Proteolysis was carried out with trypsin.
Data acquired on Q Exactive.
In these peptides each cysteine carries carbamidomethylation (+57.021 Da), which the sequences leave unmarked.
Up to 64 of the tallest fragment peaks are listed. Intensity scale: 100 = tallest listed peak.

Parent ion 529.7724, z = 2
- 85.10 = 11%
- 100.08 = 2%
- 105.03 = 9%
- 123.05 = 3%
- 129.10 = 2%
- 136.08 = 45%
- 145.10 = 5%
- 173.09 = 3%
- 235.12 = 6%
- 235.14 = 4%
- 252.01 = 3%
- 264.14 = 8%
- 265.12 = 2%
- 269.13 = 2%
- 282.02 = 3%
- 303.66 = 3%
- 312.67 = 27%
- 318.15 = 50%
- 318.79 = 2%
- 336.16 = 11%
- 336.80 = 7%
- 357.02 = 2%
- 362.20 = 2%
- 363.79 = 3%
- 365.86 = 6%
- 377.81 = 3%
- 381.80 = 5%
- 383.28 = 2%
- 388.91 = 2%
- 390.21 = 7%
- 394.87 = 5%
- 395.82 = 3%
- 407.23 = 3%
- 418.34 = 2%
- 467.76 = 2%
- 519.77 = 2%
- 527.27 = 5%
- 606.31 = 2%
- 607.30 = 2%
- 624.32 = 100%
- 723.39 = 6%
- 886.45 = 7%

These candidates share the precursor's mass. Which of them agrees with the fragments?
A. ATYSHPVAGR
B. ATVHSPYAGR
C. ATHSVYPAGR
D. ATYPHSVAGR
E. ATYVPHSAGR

Answer: E

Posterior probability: 99%
What each peak is: 136.08: immonium Y; 145.10: a2+; 173.09: b2+; 235.12: int PH; 264.14: y5++; 265.12: int TY; 303.66: y6-H2O++; 312.67: y6++; 318.15: b3-H2O+; 336.16: b3+; 362.20: y7++; 390.21: y4+; 527.27: y5+; 606.31: y6-H2O+; 607.30: y6-NH3+; 624.32: y6+; 723.39: y7+; 886.45: y8+